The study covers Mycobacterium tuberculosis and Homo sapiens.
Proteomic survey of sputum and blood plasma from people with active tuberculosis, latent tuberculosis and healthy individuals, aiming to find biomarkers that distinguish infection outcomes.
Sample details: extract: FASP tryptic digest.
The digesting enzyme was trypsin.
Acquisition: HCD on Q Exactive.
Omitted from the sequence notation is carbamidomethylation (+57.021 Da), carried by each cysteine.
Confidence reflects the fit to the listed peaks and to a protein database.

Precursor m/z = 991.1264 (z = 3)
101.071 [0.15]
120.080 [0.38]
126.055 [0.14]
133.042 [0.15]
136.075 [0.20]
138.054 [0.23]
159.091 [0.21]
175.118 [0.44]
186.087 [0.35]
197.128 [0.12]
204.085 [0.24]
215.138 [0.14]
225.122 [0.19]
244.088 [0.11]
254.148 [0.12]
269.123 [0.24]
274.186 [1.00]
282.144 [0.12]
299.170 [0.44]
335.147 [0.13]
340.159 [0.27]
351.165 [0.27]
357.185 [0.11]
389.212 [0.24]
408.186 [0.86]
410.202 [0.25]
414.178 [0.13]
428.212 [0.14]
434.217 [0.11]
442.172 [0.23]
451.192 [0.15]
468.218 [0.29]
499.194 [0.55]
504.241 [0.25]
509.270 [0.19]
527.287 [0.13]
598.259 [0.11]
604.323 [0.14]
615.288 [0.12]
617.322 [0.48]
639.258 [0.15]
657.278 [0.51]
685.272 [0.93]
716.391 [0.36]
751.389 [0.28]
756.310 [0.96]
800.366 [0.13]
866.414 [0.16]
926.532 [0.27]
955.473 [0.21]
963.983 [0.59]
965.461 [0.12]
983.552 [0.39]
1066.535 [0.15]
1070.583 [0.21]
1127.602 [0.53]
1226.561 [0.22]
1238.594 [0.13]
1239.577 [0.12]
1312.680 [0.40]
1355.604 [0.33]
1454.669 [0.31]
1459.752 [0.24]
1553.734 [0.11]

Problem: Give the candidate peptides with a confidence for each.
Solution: (-17.03)-QLGCGWAMSAPGNAQFGQGSGPIVLDDVR, probability 0.99

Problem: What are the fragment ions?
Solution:
m/z 274.186: y_2
m/z 756.310: b_7
m/z 685.272: b_6
m/z 963.983: y_19++
m/z 499.194: b_5
m/z 1127.602: y_11
m/z 657.278: a_6
m/z 617.322: y_5
m/z 175.118: y_1
m/z 1312.680: y_13
m/z 983.552: y_9
m/z 120.080: imm F
m/z 716.391: y_6
m/z 186.087: int. NA
m/z 468.218: int. PGNAQ
m/z 340.159: int. APGN
m/z 926.532: y_8
m/z 504.241: y_4
m/z 389.212: y_3
m/z 269.123: int. PGN
m/z 1459.752: y_14
m/z 442.172: b_4
m/z 1070.583: y_10
m/z 955.473: y_19-NH3++
m/z 159.091: imm W
m/z 225.122: b_2
m/z 133.042: imm C(cam)
m/z 101.071: imm Q
m/z 414.178: a_4
m/z 197.128: a_2
m/z 282.144: b_3
m/z 254.148: a_3
m/z 615.288: int. PGNAQF